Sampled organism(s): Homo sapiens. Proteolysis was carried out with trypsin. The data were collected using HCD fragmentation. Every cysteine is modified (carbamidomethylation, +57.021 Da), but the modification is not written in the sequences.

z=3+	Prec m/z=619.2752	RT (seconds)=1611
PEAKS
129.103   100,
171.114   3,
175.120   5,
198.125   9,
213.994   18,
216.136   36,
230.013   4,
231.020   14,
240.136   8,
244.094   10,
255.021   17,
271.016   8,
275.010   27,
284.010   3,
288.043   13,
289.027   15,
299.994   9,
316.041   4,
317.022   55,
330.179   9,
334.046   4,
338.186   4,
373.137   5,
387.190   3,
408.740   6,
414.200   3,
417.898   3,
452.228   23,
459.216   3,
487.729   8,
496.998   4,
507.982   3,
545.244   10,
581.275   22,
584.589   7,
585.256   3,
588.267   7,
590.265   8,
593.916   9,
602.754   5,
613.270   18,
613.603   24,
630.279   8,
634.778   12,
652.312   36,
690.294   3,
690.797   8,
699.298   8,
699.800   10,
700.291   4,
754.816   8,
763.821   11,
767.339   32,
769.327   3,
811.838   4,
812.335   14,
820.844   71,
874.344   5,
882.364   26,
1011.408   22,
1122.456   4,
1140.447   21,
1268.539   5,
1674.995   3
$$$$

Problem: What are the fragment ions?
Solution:
175.12,y1
338.19,y2
452.23,y3
581.28,y4
652.31,y5
767.34,y6
882.36,y7
1011.41,y8
1140.45,y9
1268.54,y10
634.78,y10^2
699.30,y11^2
763.82,y12^2
820.84,y13^2
590.27,y14^3
216.14,b2
330.18,b3
459.22,b4
588.27,b5
487.73,b8^2
545.24,b9^2
602.75,b10^2
1122.46,y9-H2O
690.29,y11-H2O^2
754.82,y12-H2O^2
811.84,y13-H2O^2
812.34,y13-NH3^2
198.13,b2-H2O
414.20,b7-H2O^2
613.27,precursor-H2O^3
613.60,precursor-NH3^3
244.09,NE internal
373.14,NEE internal
387.19,EEK internal
699.80,y11^2 M+1

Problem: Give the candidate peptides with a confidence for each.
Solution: SKNEEKEEDDAENYR 0.99